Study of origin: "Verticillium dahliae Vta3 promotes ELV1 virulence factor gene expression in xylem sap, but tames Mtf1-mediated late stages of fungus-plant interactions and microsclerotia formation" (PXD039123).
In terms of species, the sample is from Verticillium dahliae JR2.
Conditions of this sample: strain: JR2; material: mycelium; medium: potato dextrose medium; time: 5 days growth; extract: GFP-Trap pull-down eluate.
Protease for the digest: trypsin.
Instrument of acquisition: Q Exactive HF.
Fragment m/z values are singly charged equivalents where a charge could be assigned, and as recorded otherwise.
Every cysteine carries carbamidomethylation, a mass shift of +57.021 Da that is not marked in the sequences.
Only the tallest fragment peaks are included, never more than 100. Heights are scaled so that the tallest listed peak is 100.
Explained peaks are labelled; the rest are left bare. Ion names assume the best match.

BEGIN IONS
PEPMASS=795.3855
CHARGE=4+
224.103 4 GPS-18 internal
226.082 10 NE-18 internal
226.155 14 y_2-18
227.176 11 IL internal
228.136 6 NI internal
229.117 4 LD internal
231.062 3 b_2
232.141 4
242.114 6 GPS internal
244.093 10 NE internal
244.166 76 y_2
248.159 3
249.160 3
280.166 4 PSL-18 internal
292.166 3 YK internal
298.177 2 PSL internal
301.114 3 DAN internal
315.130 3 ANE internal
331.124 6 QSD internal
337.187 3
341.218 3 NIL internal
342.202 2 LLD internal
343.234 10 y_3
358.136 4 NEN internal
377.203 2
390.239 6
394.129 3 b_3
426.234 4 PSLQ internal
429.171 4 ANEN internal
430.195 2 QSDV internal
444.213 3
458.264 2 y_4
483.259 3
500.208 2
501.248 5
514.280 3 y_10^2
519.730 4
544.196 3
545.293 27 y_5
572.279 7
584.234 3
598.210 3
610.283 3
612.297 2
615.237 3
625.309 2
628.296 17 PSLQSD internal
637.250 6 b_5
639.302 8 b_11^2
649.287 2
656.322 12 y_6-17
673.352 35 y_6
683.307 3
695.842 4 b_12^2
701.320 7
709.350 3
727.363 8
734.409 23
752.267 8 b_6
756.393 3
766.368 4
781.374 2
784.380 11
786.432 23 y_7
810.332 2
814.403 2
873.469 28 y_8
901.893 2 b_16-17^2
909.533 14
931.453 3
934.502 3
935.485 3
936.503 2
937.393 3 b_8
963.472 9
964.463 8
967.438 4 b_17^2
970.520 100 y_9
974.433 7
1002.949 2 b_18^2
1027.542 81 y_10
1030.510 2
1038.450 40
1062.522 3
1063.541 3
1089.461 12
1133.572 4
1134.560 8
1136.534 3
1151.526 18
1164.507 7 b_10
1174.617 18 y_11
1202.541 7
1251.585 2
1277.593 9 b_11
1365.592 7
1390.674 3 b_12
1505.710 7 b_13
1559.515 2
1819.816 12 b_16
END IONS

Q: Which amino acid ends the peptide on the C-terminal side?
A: Lysine, written K.

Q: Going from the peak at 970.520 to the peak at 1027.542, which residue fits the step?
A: Observed difference: 57.022. Matching residue: glycine (G). Residue mass: 57.021.

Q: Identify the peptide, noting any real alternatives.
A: DDYKDDGKNILLDANENAFGPSLQSDVPK (prob. 99%)

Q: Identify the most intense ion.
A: m/z 970.520 is due to y_9, that is, the last 9 residues (PSLQSDVPK), charge 1+.

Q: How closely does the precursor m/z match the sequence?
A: Using the theoretical m/z of 795.3848, one obtains an error of +0.8 ppm.